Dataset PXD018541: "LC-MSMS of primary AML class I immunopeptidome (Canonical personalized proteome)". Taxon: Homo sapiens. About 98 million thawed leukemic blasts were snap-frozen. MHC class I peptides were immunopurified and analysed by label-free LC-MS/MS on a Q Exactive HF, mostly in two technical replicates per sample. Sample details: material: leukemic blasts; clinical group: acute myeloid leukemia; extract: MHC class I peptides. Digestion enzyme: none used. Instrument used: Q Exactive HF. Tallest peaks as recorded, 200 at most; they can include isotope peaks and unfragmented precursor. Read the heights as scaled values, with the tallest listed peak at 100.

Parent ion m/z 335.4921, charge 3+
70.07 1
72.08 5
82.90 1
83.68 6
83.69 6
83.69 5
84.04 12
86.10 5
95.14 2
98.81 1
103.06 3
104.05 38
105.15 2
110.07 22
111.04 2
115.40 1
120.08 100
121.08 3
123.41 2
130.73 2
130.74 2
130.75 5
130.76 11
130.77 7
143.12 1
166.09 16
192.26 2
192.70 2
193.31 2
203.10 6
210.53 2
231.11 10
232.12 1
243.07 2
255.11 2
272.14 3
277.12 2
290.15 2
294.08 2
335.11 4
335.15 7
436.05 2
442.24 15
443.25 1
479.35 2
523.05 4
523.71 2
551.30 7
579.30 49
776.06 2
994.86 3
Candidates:
- DRVAHMEF (98%)
Modified residues: none
Chemical formula: C43H65N13O13S
Monoisotopic mass: 1003.4546 Da
Precursor mass error: -0.1 ppm
Matched intensity: 70%
Backbone bonds with an ion: 4 of 7
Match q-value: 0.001
Precursor neutral mass: 1003.454 Da
Fragment assignments:
| m/z | ion |
|---|---|
| 166.09 | y1 |
| 272.14 | b2 |
| 442.24 | b4 |
| 579.30 | b5 |
| 290.15 | b5^2 |
| 277.12 | y2-H2O |
| 255.11 | b2-NH3 |
| 551.30 | a5 |
| 72.08 | imm V |
| 84.04 | imm E-H2O |
| 104.05 | imm M |
| 110.07 | imm H |
| 120.08 | imm F |
| 121.08 | imm F M+1 |
| 443.25 | b4 M+1 |